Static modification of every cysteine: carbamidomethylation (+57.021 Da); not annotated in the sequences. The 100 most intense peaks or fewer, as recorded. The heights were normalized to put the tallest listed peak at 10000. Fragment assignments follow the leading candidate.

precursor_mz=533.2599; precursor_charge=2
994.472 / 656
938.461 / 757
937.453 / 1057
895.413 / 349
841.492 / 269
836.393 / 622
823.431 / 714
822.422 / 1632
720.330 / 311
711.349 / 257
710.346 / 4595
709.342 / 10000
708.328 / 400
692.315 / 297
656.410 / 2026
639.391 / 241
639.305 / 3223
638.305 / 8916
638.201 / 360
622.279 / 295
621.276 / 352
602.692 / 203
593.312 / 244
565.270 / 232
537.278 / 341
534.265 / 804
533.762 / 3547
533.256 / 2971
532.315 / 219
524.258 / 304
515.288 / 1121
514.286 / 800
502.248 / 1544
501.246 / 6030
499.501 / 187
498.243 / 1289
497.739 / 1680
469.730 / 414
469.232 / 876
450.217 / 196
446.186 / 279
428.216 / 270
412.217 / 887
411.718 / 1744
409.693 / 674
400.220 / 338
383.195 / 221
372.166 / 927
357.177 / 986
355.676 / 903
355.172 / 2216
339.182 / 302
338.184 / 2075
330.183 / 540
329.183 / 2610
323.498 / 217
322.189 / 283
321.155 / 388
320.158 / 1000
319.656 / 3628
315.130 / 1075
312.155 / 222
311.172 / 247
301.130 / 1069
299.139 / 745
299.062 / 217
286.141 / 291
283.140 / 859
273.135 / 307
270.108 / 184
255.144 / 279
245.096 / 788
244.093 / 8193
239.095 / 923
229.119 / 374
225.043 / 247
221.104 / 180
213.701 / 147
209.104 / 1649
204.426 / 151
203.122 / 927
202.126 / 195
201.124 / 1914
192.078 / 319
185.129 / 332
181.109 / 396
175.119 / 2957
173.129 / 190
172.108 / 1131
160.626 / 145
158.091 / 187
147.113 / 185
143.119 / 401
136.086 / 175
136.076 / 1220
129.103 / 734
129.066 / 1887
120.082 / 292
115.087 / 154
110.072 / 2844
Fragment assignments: 709.342 y5, 638.305 y4, 244.093 b3, 501.246 y3, 710.346 y5 isotope, 319.656 y4++, 533.762 prec++ isotope, 639.305 y4 isotope, 533.256 prec++, 175.119 y1, 110.072 imm H, 329.183 a4, 355.172 y5++, 338.184 y2, 201.124 internal-DI-CO, 129.066 b2, 411.718 y6++, 497.739 y8++, 209.104 internal-AH, 822.422 y6, 502.248 y3 isotope, 498.243 y8++ isotope, 136.076 imm Y, 301.130 internal-HY, 937.453 y7, 320.158 y4++ isotope, 357.177 b4, 372.166 internal-AHY, 355.676 y5++ isotope, 412.217 y6++ isotope, 469.232 y7++, 283.140 b6++, 534.265 prec++ 2nd isotope, 245.096 b3 isotope, 938.461 y7 isotope, 823.431 y6 isotope, 994.472 y8, 330.183 a4 isotope, 469.730 y7++ isotope, 181.109 internal-AH-CO, 321.155 y2-NH3, 229.119 internal-DI, 621.276 y4-NH3, 537.278 a6, 400.220 a5, 185.129 internal-IA, 273.135 internal-HY-CO, 524.258 prec-H2O++, 692.315 y5-NH3, 622.279 y4-NH3 isotope, 286.141 internal-GDI, 322.189 internal-IAH, 428.216 b5, 711.349 y5 2nd isotope, 565.270 b6, 202.126 internal-DI-CO isotope, 158.091 y1-NH3
ID: AGDIAHYYR
Reliability: 0.99
PTMs: none; Elemental formula: C48H68N14O14; Theoretical neutral mass: 1064.5039 Da; Precursor mass error: +1.2 ppm; Explained intensity: 84%; Bonds covered: 8 of 8; Protein: Oxidative stress-induced growth inhibitor 1 (OSGIN1, Q9UJX0); Protein positions: 172-180; Protein's organism: Homo sapiens; Neutral mass: 1064.505 Da

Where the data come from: The sample originates from Homo sapiens. The fragmentation method was HCD.